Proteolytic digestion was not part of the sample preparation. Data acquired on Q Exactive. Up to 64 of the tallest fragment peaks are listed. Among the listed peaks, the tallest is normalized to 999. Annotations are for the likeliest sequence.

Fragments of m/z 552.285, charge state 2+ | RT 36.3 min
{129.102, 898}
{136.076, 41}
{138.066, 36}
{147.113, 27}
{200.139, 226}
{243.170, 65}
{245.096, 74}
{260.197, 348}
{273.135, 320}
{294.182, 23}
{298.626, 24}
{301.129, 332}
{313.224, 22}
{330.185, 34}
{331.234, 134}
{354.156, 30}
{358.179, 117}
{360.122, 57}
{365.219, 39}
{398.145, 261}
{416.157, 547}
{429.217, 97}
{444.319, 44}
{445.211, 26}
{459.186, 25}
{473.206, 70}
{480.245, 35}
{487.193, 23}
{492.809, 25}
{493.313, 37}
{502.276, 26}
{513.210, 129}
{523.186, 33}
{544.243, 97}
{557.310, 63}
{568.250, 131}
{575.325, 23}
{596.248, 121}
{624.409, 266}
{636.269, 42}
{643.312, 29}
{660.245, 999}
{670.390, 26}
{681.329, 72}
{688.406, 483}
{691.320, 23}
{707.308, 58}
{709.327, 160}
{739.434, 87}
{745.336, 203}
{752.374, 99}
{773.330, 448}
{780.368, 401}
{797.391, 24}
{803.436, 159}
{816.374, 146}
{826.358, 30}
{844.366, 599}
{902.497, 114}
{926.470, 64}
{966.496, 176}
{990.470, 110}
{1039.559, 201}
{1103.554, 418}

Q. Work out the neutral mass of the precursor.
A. 1102.555 Da, found by subtracting 1.00728 from the m/z and multiplying the difference by 2.

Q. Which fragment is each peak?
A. y(2) (260.197), y(3) (331.234), y(4) (444.319), y(6) (688.406), y(7) (803.436), y(8) (966.496), b(2) (301.129), b(3) (416.157), b(4) (513.210), b(5) (660.245), b(6) (773.330), b(7) (844.366), y(2)-17 (243.170), y(3)-18 (313.224), y(6)-64 (624.409), y(7)-64 (739.434), y(8)-64 (902.497), b(3)-18 (398.145), b(5)-64 (596.248), b(6)-64 (709.327), b(7)-64 (780.368), b(7)-18 (826.358), a(2) (273.135), a(6) (745.336), a(7) (816.374), precursor (1103.554), int. AK (200.139), int. PM[Oxidation] (245.096), int. PM[Oxidation]I (358.179), int. DPM[Oxidation] (360.122), int. PM[Oxidation]IA (429.217), int. DPM[Oxidation]I (473.206), int. YDPM[Oxidation] (523.186), int. PM[Oxidation]IAK (557.310), Imm-Y (136.076)

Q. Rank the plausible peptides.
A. HYDPM[Oxidation]IAKL, 99%

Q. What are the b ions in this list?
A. b2, b3, b4, b5, b6 and b7.

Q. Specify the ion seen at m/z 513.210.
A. The ion at m/z 513.210 is b(4), corresponding to the first 4 residues (HYDP), charge 1+.

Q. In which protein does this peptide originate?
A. Methylcrotonoyl-CoA carboxylase subunit alpha, mitochondrial (MCCC1, Q96RQ3), residues 429 to 437.

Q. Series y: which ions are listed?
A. y2, y3, y4, y6, y7 and y8.